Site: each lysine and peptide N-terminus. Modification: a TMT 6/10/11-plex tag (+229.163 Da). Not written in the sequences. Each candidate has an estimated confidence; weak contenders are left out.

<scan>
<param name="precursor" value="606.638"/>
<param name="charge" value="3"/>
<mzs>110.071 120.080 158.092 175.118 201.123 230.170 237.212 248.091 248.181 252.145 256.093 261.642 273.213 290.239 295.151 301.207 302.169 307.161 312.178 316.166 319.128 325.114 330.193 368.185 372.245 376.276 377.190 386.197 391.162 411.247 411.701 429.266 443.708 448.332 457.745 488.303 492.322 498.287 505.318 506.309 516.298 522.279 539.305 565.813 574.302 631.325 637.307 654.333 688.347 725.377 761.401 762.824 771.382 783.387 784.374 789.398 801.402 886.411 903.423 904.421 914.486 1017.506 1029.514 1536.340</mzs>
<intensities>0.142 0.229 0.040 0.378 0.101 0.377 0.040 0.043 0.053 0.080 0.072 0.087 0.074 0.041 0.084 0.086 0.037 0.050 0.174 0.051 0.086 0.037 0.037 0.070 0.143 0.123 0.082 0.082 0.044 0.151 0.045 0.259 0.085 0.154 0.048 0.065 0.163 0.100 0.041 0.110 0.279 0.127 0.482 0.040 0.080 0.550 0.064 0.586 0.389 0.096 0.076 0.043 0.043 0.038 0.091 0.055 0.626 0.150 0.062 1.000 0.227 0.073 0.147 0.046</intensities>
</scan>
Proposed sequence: AAGSDGTDLFDQVHR (confidence 0.99)
Modifications: only the fixed ones
Molecular formula: C74[13C]4H121N22[15N]O27
Calculated monoisotopic mass: 1816.8907 Da
Explained intensity: 79%
Backbone bonds with an ion: 14 of 14
Taxon: Canis lupus
Order not shown by the fragments: none
Fragment ions: 110.07 (imm(H)), 120.08 (imm(F)), 158.09 (y1-NH3), 175.12 (y1), 230.17 (intact tag), 261.64 (y4-NH3++), 273.21 (a1), 295.15 (y2-NH3), 301.21 (b1), 312.18 (y2), 372.25 (b2), 391.16 (FDQ internal), 411.25 (y3), 429.27 (b3), 457.75 (y7++), 488.30 (a4), 498.29 (b4-H2O), 516.30 (b4), 522.28 (y4-NH3), 539.31 (y4), 631.33 (b5), 637.31 (y5-NH3), 654.33 (y5), 688.35 (b6), 761.40 (a7), 771.38 (b7-H2O), 783.39 (y6-H2O), 784.37 (y6-NH3), 789.40 (b7), 801.40 (y6), 886.41 (b8-H2O), 904.42 (b8), 914.49 (y7), 1017.51 (b9), 1029.51 (y8)

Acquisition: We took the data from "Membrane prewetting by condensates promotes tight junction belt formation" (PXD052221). The sample was taken from Canis lupus familiaris. Conditions of this sample: strain: MDCK-II. Enzyme used for proteolysis: trypsin. Mass spectrometer used: Orbitrap Fusion Lumos.